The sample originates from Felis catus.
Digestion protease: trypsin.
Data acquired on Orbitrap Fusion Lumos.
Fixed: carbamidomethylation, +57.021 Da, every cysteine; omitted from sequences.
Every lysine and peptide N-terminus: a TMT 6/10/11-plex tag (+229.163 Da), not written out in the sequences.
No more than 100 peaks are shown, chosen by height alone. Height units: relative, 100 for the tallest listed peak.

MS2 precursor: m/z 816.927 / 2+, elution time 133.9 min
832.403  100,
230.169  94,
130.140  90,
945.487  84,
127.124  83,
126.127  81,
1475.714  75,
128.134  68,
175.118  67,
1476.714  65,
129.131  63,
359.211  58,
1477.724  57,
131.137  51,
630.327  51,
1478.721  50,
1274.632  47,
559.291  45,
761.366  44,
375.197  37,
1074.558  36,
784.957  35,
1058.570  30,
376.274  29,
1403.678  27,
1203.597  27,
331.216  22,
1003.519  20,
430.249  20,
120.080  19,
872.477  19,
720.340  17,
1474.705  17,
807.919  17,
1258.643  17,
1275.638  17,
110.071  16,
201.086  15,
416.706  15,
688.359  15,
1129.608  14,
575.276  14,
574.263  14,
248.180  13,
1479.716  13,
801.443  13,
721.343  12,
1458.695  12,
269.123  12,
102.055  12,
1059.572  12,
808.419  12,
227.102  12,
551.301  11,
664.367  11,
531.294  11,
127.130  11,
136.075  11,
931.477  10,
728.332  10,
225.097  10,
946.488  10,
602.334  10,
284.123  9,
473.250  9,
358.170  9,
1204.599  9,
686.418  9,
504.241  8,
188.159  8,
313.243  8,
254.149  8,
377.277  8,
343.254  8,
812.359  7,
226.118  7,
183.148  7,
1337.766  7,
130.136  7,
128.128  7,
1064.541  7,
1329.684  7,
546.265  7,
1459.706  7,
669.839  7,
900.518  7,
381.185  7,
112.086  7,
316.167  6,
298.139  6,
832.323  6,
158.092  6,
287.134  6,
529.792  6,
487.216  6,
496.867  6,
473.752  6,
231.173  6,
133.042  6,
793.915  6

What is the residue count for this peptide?
The peptide is 13 residues long.

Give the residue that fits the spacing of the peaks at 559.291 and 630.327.
Here the gap is 71.036, a match for alanine (A) with its residue mass of 71.037.

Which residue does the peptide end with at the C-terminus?
Arginine, R.

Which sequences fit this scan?
EAEAMALLAEAER, probability 0.99

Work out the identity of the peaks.
b6 832.403
cleaved tag 230.169
tag reporter 130.140
b7 945.487
tag reporter 127.124
tag reporter 126.127
tag reporter 128.134
y1 175.118
tag reporter 129.131
b1 359.211
tag reporter 131.137
b4 630.327
y12 1274.632
b3 559.291
b5 761.366
y3 375.197
y10 1074.558
b8 1058.570
y11 1203.597
a1 331.216
y9 1003.519
b2 430.249
y8 872.477
precursor-H2O²⁺ 807.919
b10 1258.643
y12+i 1275.638
int AE 201.086
y6 688.359
b9 1129.608
y5 575.276
y7 801.443
imm E 102.055
b8+i 1059.572
precursor-H2O²⁺+i 808.419
a3 531.294
tag reporter 127.130
b7+i 946.488
a4 602.334
y3-NH3 358.170
y11+i 1204.599
y4 504.241
tag reporter 130.136
tag reporter 128.128
b11 1329.684
imm R-NH3 112.086
int MAL 316.167
y1-NH3 158.092
y2-NH3 287.134
y4-NH3 487.216
cleaved tag+i 231.173

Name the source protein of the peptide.
NSF attachment protein alpha (NAPA, A0ABI8AB29), residues 7 to 19.

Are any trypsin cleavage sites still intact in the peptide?
No missed sites.

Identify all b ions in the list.
b1, b2, b3, b4, b5, b6, b7, b8, b9, b10 and b11.

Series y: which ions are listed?
y1, y3, y4, y5, y6, y7, y8, y9, y10, y11 and y12.